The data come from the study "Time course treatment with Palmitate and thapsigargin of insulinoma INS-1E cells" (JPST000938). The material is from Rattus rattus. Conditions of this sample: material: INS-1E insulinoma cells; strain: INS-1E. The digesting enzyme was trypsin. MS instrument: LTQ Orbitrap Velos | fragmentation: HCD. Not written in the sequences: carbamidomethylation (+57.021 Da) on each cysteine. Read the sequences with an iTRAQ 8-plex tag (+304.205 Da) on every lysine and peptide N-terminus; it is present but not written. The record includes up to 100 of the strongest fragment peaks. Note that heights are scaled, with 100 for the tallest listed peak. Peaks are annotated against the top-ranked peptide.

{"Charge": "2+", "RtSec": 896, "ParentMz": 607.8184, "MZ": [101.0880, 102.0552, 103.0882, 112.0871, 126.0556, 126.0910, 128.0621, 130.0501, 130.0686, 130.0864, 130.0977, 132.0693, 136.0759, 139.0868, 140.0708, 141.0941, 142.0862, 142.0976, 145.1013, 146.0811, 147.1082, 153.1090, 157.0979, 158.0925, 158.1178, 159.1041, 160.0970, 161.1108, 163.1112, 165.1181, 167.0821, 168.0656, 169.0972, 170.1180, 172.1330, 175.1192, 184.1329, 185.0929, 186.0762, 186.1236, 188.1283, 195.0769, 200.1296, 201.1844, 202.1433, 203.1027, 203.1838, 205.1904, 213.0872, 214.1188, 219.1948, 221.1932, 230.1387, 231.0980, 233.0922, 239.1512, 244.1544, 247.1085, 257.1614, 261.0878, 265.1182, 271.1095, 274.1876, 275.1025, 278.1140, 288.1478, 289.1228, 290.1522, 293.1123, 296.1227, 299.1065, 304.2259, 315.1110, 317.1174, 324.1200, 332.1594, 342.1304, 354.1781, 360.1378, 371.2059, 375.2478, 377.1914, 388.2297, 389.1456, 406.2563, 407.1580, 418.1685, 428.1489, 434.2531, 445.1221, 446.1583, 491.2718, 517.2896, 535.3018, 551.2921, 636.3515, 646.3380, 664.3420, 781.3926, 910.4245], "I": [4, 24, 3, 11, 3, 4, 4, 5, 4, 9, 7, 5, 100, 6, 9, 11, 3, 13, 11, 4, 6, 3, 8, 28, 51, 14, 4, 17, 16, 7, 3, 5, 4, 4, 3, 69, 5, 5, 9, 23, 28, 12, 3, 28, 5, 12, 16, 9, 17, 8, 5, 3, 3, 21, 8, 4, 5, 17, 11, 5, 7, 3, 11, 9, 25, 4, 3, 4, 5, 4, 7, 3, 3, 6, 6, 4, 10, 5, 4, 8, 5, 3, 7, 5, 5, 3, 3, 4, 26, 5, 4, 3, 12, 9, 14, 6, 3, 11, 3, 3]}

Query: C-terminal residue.
Arginine, R.

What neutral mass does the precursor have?
Mass (neutral) 1213.622 Da, computed as (m/z − 1.00728) × 2.

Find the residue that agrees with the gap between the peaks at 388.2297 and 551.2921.
Delta = 163.0624; match: tyrosine (Y) (residue mass 163.0633).

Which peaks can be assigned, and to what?
175.1192 (y1); 274.1876 (y2); 388.2297 (y3); 551.2921 (y4); 781.3926 (y6); 434.2531 (b1); 535.3018 (b2); 664.3420 (b3); 158.0925 (y1-NH3); 257.1614 (y2-NH3); 371.2059 (y3-NH3); 332.1594 (y5-NH3(2+)); 517.2896 (b2-H2O); 646.3380 (b3-H2O); 406.2563 (a1); 636.3515 (a3); 389.1456 (int(EYN-H2O)); 407.1580 (int(EYN)); 102.0552 (E immonium); 112.0871 (R-NH3 immonium); 136.0759 (Y immonium)

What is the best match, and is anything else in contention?
ETEYNVR [almost certain]

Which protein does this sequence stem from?
Arginase-1 (Arg1, P07824, Rattus norvegicus), residues 42 to 48.

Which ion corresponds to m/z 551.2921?
Ion y4 is the peak at m/z 551.2921: the last 4 residues (YNVR), charge 1+.